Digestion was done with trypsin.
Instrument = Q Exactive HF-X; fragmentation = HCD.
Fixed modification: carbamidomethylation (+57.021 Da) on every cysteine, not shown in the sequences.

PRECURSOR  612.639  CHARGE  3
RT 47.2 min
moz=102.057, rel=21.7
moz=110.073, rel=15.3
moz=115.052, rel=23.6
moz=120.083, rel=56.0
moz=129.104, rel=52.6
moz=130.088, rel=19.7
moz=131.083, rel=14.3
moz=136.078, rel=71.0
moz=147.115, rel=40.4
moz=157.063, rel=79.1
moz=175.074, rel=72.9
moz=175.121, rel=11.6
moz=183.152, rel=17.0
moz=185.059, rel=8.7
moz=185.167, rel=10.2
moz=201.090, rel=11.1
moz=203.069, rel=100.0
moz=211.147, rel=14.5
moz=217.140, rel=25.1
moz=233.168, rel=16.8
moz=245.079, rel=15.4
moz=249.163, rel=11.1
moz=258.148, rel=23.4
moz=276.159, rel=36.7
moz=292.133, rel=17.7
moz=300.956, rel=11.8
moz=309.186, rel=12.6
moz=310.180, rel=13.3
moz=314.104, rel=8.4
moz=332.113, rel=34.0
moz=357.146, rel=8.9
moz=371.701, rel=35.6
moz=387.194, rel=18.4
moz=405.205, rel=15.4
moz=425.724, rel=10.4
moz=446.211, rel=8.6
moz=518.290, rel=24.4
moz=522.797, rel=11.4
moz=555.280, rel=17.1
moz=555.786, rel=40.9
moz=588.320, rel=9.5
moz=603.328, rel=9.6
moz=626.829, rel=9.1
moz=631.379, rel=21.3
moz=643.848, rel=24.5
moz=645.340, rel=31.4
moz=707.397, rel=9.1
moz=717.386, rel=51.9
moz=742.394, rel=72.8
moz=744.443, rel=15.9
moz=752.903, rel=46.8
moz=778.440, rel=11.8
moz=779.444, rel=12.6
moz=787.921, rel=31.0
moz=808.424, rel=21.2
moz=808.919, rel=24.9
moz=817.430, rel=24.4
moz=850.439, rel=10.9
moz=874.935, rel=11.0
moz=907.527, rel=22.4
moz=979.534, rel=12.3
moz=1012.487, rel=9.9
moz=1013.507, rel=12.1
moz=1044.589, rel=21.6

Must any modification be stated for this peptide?
No, none.

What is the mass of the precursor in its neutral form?
By the relation M = (m/z − 1.00728) × 3, M is 1834.895 Da.

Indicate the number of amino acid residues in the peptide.
Its length is 15 residues.

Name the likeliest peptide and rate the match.
SDEAFNQHYLLLEEK
Match confidence: 99%

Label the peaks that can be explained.
imm. E = 102.057, imm. H = 110.073, imm. F = 120.083, y1-H2O = 129.104, y1-NH3 = 130.088, imm. Y = 136.078, y1 = 147.115, a2 = 175.074, b2-H2O = 185.059, internal-EA = 201.090, b2 = 203.069, internal-DE = 245.079, y2-H2O = 258.148, y2 = 276.159, b3-H2O = 314.104, b3 = 332.113, y3-H2O = 387.194, y3 = 405.205, y4 = 518.290, y8 2+ = 522.797, y5 = 631.379, y10 2+ = 643.848, y11 2+ = 717.386, y12 2+ = 752.903, y13-H2O 2+ = 808.424, y13-NH3 2+ = 808.919, y13 2+ = 817.430, y14 2+ = 874.935, y7 = 907.527, y8 = 1044.589

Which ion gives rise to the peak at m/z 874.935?
m/z: 874.935 | Ion: y14 2+ | Description: the last 14 residues (DEAFNQHYLLLEEK), charge 2+

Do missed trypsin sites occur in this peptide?
Missed cleavages: none.